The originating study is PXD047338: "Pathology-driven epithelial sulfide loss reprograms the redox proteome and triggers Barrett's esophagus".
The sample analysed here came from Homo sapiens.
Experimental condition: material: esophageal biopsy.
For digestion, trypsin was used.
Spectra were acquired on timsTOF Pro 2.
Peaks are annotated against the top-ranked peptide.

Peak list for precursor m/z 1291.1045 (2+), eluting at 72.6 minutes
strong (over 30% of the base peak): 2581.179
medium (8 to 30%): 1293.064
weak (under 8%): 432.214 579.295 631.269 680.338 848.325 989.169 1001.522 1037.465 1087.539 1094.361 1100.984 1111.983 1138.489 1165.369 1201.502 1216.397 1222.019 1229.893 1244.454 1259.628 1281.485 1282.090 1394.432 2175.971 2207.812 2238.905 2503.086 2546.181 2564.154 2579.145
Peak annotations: 432.214 y(3), 579.295 y(4), 680.338 y(5), 1201.502 b(11)-H2O, 1282.090 precursor-H2O++, 2175.971 y(19)-NH3, 2581.179 precursor
Potential peptides: {"IM[Oxidation]QDQSEGNSLQNQALQTFQER": "60%"}